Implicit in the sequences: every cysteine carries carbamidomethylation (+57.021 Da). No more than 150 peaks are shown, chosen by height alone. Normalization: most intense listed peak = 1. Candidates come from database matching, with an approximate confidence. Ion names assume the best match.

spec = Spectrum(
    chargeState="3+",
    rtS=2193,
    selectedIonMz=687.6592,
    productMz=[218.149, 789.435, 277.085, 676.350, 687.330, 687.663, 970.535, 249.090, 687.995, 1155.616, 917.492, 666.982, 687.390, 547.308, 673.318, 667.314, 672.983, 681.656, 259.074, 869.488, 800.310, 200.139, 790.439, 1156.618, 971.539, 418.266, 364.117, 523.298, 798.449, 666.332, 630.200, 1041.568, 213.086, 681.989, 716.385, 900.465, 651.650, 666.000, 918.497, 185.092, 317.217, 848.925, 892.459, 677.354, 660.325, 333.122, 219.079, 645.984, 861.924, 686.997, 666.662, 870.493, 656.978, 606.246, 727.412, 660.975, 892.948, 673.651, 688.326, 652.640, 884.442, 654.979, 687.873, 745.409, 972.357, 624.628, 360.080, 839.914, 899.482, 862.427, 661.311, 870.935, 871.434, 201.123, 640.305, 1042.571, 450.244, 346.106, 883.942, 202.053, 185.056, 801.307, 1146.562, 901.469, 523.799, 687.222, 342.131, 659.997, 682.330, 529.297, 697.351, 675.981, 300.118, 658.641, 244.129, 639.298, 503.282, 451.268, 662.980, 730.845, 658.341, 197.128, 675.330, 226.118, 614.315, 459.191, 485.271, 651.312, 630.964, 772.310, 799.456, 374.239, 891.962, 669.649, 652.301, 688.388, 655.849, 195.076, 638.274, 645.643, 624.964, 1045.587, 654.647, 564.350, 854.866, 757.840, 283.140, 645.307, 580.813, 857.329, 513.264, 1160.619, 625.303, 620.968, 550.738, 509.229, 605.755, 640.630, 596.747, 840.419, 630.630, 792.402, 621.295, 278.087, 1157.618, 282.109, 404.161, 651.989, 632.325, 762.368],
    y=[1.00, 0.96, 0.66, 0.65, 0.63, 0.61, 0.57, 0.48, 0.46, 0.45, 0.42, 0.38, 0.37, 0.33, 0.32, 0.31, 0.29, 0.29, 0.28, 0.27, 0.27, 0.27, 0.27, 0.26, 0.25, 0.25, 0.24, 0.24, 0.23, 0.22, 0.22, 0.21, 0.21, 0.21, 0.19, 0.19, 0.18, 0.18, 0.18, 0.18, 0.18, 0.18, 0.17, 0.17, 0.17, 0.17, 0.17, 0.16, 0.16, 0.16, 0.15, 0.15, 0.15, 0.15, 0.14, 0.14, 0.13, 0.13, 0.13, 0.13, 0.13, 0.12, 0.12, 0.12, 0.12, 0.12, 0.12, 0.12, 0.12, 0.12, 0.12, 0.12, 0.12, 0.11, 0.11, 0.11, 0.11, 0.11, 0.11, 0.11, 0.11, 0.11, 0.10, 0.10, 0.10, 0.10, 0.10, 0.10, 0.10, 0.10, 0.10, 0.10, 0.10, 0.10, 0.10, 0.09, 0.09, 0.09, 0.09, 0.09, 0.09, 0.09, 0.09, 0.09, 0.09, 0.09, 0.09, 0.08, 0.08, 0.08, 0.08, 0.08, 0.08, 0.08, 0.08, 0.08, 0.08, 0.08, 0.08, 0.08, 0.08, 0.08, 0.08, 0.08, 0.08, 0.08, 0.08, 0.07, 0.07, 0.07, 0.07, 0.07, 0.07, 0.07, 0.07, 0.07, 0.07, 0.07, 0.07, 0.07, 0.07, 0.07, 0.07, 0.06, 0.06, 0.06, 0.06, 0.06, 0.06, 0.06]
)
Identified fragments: y2 (218.149) | y3 (317.217) | y4 (418.266) | y5 (547.308) | y6 (676.350) | y7 (789.435) | y8 (917.492) | y9 (1045.587) | y9++ (523.298) | y10 (1160.619) | y10++ (580.813) | y13++ (716.385) | y16++ (892.948) | b2 (277.085) | b3 (364.117) | b5 (630.200) | b7 (800.310) | b13++ (757.840) | y2-H2O (200.139) | y2-NH3 (201.123) | y5-H2O (529.297) | y6-H2O (658.341) | y8-H2O (899.482) | y8-NH3 (900.465) | y8-H2O++ (450.244) | y16-H2O++ (883.942) | b2-CH4SO (213.086) | b2-H2O (259.074) | b3-CH4SO (300.118) | b3-H2O (346.106) | b4-H2O (459.191) | a2 (249.090) | a7 (772.310) | parent-H2O+++ (681.656) | parent+++ (687.663) | DK internal (244.129) | DKQI internal (485.271) | b2 isotope (278.087) | y9++ isotope (523.799) | y6 isotope (677.354) | parent-H2O+++ isotope (681.989) | parent-H2O+++ 2nd isotope (682.330) | parent+++ isotope (687.995) | parent+++ 2nd isotope (688.326) | y7 isotope (790.439) | b7 isotope (801.307) | y16-H2O++ isotope (884.442) | y8-NH3 isotope (901.469) | y8 isotope (918.497)
Interpretation: M(+15.99)ESLEGLTDKQIEETVAK + an aluminium ion in place of three protons (+23.958 Da) (site open)
ID confidence: fairly confident
Taxon: Chaetomium thermophilum
Neutral mass: 2059.956 Da

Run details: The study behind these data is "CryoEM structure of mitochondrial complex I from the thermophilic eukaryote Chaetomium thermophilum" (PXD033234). The sample is from Thermochaetoides thermophila. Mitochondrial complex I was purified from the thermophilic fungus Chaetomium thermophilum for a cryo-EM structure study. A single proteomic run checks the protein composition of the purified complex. Recorded for this sample: material: purified mitochondrial complex I. Enzyme used for proteolysis: trypsin. The spectra come from Orbitrap Fusion Lumos, and fragmentation was by HCD.